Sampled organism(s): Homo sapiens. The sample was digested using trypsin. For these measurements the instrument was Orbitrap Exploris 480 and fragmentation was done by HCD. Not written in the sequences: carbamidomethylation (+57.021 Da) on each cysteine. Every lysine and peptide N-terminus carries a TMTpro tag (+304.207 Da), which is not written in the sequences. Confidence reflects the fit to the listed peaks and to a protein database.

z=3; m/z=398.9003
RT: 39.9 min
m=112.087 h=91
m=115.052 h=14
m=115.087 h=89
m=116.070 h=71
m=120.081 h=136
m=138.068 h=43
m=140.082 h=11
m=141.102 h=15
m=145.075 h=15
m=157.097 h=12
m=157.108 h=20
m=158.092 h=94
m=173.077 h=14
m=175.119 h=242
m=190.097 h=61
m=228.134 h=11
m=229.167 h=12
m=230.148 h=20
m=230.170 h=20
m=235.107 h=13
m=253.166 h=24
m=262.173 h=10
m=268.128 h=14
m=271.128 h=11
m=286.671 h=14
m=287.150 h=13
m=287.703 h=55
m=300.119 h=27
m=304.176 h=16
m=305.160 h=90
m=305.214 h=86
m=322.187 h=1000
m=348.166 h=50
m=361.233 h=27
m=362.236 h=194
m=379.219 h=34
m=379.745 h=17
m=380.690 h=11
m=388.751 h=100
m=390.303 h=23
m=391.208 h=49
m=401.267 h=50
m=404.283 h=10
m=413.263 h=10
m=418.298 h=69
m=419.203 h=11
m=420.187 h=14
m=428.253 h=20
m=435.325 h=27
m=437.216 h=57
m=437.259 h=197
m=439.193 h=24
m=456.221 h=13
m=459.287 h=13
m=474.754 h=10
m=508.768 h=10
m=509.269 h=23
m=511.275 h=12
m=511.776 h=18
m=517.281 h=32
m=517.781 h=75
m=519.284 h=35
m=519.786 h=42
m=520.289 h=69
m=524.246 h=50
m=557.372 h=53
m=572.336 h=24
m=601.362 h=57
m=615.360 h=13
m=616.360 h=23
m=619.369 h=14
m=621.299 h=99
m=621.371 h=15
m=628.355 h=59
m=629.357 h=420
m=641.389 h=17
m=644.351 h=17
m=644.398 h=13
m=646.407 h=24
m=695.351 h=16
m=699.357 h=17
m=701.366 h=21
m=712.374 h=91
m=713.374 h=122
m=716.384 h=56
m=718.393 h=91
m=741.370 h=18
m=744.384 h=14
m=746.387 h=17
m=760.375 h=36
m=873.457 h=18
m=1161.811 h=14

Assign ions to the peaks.
175.12 = y1 | 322.19 = y2 | 437.22 = y3 | 524.25 = y4 | 621.30 = y5 | 418.30 = b1 | 287.70 = b2^2+ | 379.75 = b4^2+ | 437.26 = b5^2+ | 157.11 = y1-18 | 158.09 = y1-17 | 304.18 = y2-18 | 305.16 = y2-17 | 419.20 = y3-18 | 420.19 = y3-17 | 760.38 = y6-17 | 380.69 = y6-17^2+ | 557.37 = b2-17 | 428.25 = b5-18^2+ | 390.30 = a1 | 300.12 = internal-PSN[Deamidated] | 456.22 = internal-RPSN[Deamidated] | 112.09 = imm(R-17) | 120.08 = imm(F) | 305.21 = whole tag

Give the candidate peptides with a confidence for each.
LRPSN[Deamidated]FR
ID confidence: 0.99

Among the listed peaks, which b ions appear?
b1, b2, b4 and b5.

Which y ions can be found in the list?
y1, y2, y3, y4 and y5.

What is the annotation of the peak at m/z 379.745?
The signal at m/z 379.745 is annotated b4^2+: the first 4 residues (LRPS), charge 2+.

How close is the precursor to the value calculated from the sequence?
The calculated m/z comes out at 398.9020, for an error of -4.2 ppm.